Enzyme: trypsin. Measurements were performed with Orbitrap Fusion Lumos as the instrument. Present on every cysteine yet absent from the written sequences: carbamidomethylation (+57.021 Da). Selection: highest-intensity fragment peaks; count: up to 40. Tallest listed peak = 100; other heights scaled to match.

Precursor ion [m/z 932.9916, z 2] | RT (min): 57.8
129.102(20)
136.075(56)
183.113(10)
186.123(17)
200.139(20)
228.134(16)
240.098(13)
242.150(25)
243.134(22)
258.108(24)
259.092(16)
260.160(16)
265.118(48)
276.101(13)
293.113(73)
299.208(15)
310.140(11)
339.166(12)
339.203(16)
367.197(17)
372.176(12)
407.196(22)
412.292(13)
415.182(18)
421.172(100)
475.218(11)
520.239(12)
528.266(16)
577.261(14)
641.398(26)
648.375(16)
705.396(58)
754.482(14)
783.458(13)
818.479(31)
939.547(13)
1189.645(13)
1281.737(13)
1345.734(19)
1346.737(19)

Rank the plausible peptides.
YEQVGVEEILGKLM(ox)QL
Posterior probability: 99%

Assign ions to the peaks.
421.172  b3+
293.113  b2+
705.396  y6+
136.075  immonium Y
265.118  a2+
818.479  y7+
641.398  y6-CH4SO+
242.150  y2-H2O+
258.108  int. EQ
243.134  y2-NH3+
407.196  y3+
200.139  int. QV-CO
1346.737  y12+ isotope
1345.734  y12+
415.182  int. GVEE
186.123  int. GK
260.160  y2+
228.134  int. QV
648.375  y5+
259.092  int. EE
299.208  int. LGK
577.261  b5+
754.482  y7-CH4SO+
412.292  int. ILGK
1189.645  y10+
1281.737  y12-CH4SO+
276.101  int. M(ox)Q
240.098  int. EQ-H2O
520.239  b4+
372.176  int. EEI

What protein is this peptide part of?
Phage tail protein (CTM59_10840, A0A2M8TIH2), residues 284 to 299 (not unique: other genes encoding it, 13).

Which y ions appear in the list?
y2, y3, y5, y6, y7, y10 and y12.

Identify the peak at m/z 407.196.
The annotation at m/z 407.196 is y3+, which stands for the last 3 residues (MQL), charge 1+.

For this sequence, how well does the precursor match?
With a calculated m/z of 932.9899, the error comes to +1.8 ppm.